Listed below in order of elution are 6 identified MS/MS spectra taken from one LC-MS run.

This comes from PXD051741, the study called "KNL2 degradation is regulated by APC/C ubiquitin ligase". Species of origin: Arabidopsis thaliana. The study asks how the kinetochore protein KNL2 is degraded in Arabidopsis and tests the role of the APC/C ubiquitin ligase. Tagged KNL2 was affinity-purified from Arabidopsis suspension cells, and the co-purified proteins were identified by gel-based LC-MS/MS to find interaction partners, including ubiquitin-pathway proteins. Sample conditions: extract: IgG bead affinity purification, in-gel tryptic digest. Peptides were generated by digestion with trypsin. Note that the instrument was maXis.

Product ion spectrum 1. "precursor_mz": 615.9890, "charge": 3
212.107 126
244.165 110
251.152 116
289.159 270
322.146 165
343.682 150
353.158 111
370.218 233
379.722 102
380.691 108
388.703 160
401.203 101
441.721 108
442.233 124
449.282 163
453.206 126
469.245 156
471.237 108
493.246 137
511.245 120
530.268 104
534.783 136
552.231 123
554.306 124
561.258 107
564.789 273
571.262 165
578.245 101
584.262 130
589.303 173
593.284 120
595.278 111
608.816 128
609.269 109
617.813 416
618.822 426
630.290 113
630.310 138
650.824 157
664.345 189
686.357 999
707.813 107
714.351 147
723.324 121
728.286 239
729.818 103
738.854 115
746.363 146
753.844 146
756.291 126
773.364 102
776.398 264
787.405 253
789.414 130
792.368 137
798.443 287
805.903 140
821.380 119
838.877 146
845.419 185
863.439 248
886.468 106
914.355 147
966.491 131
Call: NRVPPPDSPVTPATQNR
Confidence in the match: 99%
Also possible: none found
Mass error: -2.2 ppm | Bond coverage: 8 of 16 | Residues whose order the peaks leave open: N1-V3, P4-D7, A13-Q15, N16-R17
Labelled peaks:
686.357	y6
289.159	y2
776.398	b7
787.405	y7
863.439	b8
370.218	b3
845.419	b8-H2O
589.303	y5
388.703	b7^2
343.682	y6^2
966.491	y9-NH3
886.468	y8

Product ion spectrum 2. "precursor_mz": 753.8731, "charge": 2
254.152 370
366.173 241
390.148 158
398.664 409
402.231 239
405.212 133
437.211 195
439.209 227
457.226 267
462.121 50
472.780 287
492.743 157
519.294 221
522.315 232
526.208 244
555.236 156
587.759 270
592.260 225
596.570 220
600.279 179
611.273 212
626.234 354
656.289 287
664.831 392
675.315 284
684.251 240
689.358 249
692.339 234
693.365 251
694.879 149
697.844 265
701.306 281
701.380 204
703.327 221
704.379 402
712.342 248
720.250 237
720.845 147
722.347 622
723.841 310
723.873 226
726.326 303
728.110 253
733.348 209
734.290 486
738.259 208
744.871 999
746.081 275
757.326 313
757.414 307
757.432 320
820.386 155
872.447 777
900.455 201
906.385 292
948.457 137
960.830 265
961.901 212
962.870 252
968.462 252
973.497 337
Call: EKFETPTASNPTGK
Confidence in the match: 90%
Also possible: none found
Mass error: -3.0 ppm | Bond coverage: 5 of 13 | Protein: Cellulose synthase-like protein D2 (CSLD2, Q9LFL0) | Protein's organism: Arabidopsis thaliana | Residues whose order the peaks leave open: K2-F3, P6-N10, P11-K14
Labelled peaks:
744.871	prec-H2O^2
872.447	y9
973.497	y10
689.358	y13^2
402.231	y4
405.212	b3

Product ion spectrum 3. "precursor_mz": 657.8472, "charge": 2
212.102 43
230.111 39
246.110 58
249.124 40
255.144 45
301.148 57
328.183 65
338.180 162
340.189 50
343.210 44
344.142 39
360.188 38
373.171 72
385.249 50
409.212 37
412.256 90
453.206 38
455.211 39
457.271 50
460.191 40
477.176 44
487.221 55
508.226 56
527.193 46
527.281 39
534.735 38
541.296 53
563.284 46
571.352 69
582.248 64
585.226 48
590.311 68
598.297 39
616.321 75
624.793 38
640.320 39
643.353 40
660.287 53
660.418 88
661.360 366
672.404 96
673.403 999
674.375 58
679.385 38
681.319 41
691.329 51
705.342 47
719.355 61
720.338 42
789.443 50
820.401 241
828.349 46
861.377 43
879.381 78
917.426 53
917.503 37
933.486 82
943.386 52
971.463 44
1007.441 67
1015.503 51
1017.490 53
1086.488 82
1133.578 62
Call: AVPNITETDQVK
Confidence in the match: 90%
Also possible: none found
Mass error: -2.2 ppm | Bond coverage: 4 of 11 | Residues whose order the peaks leave open: A1-N4, T8-K12
Labelled peaks:
820.401	y7
933.486	y8
590.311	y5
719.355	y6
Further peaks fit a co-eluting peptide: NIDDSDLEPAPK, charge 2, m/z 657.31; its peaks: y4 412.256, y5 541.296, y9 971.463, y10 1086.488

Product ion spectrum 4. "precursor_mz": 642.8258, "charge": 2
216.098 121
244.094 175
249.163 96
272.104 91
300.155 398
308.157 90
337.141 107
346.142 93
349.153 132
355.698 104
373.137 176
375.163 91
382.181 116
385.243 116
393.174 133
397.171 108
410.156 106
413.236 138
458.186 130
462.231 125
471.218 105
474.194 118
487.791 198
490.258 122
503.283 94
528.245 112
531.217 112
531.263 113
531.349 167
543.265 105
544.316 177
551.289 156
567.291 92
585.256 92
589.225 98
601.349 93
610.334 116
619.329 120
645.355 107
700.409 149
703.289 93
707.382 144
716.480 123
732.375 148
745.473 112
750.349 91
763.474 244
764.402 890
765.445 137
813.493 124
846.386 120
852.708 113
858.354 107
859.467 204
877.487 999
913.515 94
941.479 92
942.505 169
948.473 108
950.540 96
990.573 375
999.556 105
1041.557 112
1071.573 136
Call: NEEFSFGTIIK
Confidence in the match: 90%
Also possible: none found
Mass error: -2.1 ppm | Bond coverage: 4 of 10 | Residues whose order the peaks leave open: N1-E2, S5-F6, G7-K11
Labelled peaks:
373.137	b3
244.094	b2
531.349	y5
765.445	y7
216.098	a2
1041.557	y9
589.225	b5-H2O

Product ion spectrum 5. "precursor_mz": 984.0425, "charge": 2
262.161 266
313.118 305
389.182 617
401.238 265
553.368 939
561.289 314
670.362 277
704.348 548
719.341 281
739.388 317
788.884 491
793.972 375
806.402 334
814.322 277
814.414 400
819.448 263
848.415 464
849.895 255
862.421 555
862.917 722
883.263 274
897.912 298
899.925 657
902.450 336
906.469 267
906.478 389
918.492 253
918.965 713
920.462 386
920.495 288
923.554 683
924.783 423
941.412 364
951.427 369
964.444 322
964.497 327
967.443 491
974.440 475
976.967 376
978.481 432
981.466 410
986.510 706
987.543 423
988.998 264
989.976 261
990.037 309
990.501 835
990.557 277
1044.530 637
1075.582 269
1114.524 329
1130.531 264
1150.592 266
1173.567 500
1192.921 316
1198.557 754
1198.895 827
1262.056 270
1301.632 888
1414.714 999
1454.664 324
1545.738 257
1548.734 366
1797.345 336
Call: LLINVIQEGPVQVSGGESK
Confidence in the match: 90%
Also possible: none found
Mass error: -1.6 ppm | Bond coverage: 5 of 18 | Residues whose order the peaks leave open: N4-V5, G9-K19
Labelled peaks:
1414.714	y14
553.368	b5
1301.632	y13
923.554	b8
1044.530	y11
1173.567	y12
814.414	y16^2
918.492	y18-H2O^2

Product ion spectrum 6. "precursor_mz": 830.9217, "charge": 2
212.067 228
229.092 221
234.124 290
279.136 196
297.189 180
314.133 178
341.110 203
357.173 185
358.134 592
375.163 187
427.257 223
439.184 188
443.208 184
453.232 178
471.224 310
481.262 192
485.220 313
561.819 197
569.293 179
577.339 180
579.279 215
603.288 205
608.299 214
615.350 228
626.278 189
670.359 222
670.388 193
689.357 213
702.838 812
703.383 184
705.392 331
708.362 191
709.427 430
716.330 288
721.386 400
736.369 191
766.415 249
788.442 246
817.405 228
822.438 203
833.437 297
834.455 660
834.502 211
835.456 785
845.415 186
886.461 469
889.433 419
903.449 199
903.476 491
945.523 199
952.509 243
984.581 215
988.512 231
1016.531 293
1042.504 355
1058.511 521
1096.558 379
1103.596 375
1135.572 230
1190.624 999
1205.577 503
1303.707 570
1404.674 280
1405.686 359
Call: NNEISSLNSLLEEAK
Confidence in the match: 90%
Also possible: none found
Mass error: -1.6 ppm | Bond coverage: 5 of 14 | Residues whose order the peaks leave open: S6-L7, N8-K15
Labelled peaks:
1190.624	y11
358.134	b3
1303.707	y12
903.476	y8
886.461	y8-NH3
1103.596	y10
471.224	b4
212.067	b2-NH3
229.092	b2
341.110	b3-NH3
708.362	y13-NH3^2